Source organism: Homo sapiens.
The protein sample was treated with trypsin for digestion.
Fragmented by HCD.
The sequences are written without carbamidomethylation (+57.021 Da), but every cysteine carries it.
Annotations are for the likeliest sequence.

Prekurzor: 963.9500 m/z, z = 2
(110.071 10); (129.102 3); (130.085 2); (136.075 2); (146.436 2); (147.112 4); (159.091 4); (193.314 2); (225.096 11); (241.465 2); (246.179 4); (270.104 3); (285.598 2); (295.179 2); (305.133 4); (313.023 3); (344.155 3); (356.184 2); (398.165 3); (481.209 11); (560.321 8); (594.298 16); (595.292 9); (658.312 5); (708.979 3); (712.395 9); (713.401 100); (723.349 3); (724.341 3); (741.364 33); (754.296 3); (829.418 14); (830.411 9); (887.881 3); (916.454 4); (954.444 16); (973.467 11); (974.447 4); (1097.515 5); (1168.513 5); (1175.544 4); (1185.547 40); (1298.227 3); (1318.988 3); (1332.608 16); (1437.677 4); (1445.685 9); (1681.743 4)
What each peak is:
y1 +K	147.11
y2 +V	246.18
y4 +QW	560.32
y7 +PGD	829.42
y8 +S	916.45
y9 +G	973.47
y11 +PD	1185.55
y12 +F	1332.61
y13 +L	1445.69
y13^2+	723.35
b2 +HS	225.10
b4 +QQ	481.21
b5 +L	594.30
b6 +F	741.36
b10	1097.52
y1-18	129.10
y1-17	130.09
y5-17	658.31
y11-17	1168.51
b6-17	724.34
precursor-18^2+	954.44
PDG internal	270.10
SQQ internal	344.16
PGDQ internal	398.17
imm(H)	110.07
imm(W)	159.09
Candidates:
#1 HSQQLFPDGSPGDQWVK at M+1 | probable, 90%
Calculated monoisotopic mass: 1924.9068 Da; Explained intensity: 58%; Bond coverage: 10 of 16; Residues whose order the peaks leave open: H1-S2, P7-D8, P11-D13, Q14-W15